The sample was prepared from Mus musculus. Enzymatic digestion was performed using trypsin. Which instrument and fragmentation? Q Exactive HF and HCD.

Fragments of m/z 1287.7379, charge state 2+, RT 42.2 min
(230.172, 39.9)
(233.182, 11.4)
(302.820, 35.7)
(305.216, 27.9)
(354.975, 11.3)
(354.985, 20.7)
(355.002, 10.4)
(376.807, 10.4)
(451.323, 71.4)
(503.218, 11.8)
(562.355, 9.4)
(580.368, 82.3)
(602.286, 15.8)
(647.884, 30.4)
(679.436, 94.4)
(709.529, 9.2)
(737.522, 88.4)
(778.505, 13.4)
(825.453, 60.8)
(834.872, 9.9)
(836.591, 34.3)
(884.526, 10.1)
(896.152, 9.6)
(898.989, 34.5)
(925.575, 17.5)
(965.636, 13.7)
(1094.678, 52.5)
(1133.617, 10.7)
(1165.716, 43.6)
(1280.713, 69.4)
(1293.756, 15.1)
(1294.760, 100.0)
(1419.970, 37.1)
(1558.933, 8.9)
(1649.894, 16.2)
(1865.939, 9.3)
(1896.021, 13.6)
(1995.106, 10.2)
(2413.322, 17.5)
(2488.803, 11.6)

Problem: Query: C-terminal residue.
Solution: That is lysine (K).

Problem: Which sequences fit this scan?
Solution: [TMTpro]-K[TMTpro]VEEAEPEEFVVEK[TMTpro]
Match confidence: 0.99
Competing matches: none

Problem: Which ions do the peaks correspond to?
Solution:
| m/z | ion |
|---|---|
| 305.216 | whole tag |
| 451.323 | y1 |
| 503.218 | int PEEF |
| 562.355 | y2-H2O |
| 580.368 | y2 |
| 602.286 | int PEEFV |
| 679.436 | y3 |
| 709.529 | a1 |
| 737.522 | b1 |
| 778.505 | y4 |
| 825.453 | b9++ |
| 836.591 | b2 |
| 898.989 | b10++ |
| 925.575 | y5 |
| 965.636 | b3 |
| 1094.678 | b4 |
| 1165.716 | b5 |
| 1280.713 | y8 |
| 1294.760 | b6 |
| 1649.894 | b9 |
| 1995.106 | b12 |